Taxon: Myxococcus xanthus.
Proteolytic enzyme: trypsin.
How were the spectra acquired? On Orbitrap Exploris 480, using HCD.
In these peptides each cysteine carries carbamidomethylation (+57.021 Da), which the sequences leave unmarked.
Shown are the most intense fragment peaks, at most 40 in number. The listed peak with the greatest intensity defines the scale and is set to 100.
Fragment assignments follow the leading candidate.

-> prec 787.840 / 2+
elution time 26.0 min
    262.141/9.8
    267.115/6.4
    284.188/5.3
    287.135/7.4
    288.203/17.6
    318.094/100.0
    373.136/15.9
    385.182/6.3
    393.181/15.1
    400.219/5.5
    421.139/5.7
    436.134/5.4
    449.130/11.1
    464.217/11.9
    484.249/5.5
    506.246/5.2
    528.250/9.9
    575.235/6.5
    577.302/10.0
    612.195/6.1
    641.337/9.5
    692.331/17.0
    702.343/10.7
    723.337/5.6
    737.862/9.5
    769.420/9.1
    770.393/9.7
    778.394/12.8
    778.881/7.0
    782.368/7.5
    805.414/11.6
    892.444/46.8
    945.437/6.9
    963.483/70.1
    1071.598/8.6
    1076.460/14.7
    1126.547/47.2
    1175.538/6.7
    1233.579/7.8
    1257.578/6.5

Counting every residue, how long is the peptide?
The peptide is 14 residues long.

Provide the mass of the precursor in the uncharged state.
(m/z − 1.00728) × 2 = 1573.665 Da.

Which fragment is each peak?
262.141 = y_2 | 393.181 = y_3 | 464.217 = y_4 | 577.302 = y_5 | 692.331 = y_6 | 805.414 = y_7 | 892.444 = y_8 | 963.483 = y_9 | 1126.547 = y_10 | 1257.578 = y_11 | 318.094 = b_3 | 449.130 = b_4 | 612.195 = b_5 | 421.139 = a_4

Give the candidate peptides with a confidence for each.
SDDMYASIDLAMDK [0.99]

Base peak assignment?
m/z: 318.094 | Ion: b_3 | Description: the first 3 residues (SDD), charge 1+

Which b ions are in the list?
b3, b4 and b5.